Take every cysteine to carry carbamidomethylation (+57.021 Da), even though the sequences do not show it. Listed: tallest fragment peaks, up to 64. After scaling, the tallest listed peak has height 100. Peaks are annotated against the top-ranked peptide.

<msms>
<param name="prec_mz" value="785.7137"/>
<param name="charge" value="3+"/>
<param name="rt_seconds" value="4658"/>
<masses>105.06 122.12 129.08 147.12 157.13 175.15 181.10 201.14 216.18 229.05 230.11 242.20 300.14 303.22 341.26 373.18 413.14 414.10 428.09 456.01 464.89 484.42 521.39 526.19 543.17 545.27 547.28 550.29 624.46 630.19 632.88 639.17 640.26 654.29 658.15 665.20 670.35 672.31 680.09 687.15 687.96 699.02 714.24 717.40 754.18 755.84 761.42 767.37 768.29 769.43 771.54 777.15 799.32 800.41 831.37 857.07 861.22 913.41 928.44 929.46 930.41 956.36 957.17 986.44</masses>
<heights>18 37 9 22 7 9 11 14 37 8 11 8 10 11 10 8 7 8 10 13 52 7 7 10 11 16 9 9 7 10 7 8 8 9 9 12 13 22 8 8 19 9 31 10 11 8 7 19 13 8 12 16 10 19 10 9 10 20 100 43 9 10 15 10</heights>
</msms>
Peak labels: y1 at 175.15; y2 at 303.22; y4 at 545.27; y6 at 717.40; y7 at 831.37; y8 at 928.44; y8^2 at 464.89; y9^2 at 521.39; y14^2 at 755.84; y15^2 at 799.32; y16^2 at 857.07; y18^2 at 956.36; b2 at 216.18; b13^2 at 658.15; b14^2 or y20^3 at 714.24; y8 13C at 929.46
Best candidate: SQPMAQDSGPSDLLPNGDLEKR
Probability: 99%
PTMs: none; Share of listed intensity explained: 40%; Bond coverage: 12 of 21; Protein match: DNA (cytosine-5)-methyltransferase 3A (Dnmt3a, O88508); Species: Mus musculus; Neutral mass: 2354.119 Da; Order not shown by the fragments: S1-Q2, P3-M4, A5-Q6, G9-L13, G17-D18, L19-E20

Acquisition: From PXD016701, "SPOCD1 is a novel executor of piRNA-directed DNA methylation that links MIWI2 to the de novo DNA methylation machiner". The analysed material came from Mus musculus. Experimental condition: material: foetal testis; time: embryonic day 16.5; genotype: wild type; treatment: benzonase; extract: anti-HA immunoprecipitation. Digest: trypsin. MS2 spectra: HCD, acquired on Orbitrap Fusion Lumos. Fragment tolerance: 0.5 m/z.